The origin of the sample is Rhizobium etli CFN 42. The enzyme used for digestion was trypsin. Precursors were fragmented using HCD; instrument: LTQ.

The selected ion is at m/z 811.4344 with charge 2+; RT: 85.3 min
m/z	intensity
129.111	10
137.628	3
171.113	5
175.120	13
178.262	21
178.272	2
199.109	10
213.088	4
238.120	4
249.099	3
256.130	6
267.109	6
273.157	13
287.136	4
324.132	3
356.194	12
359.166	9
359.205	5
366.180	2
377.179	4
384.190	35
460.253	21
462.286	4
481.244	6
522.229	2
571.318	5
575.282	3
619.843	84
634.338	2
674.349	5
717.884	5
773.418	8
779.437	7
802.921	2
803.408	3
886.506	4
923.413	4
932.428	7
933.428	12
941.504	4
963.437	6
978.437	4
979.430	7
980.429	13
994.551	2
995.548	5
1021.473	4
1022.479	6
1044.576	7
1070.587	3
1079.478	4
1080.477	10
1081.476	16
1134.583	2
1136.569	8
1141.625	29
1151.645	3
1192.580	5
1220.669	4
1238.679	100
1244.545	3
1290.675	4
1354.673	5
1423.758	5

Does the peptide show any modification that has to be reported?
The answer is no.

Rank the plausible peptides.
PTGQPPGTIVVDTPSR
Conf.: high, 99%

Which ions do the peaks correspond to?
175.120 -> y1; 359.205 -> y3; 460.253 -> y4; 575.282 -> y5; 674.349 -> y6; 773.418 -> y7; 886.506 -> y8; 1044.576 -> y10; 1141.625 -> y11; 571.318 -> y11(2+); 1238.679 -> y12; 619.843 -> y12(2+); 1423.758 -> y14; 199.109 -> b2; 256.130 -> b3; 384.190 -> b4; 481.244 -> b5; 1220.669 -> y12-H2O; 238.120 -> b3-H2O; 366.180 -> b4-H2O; 171.113 -> a2; 356.194 -> a4; 802.921 -> prec-NH3(2+); 287.136 -> TGQ internal

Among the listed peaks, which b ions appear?
b2, b3, b4 and b5.

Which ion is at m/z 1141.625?
What appears at m/z 1141.625 is y11, namely the last 11 residues (PGTIVVDTPSR), charge 1+.

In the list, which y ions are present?
y1, y3, y4, y5, y6, y7, y8, y10, y11, y12 and y14.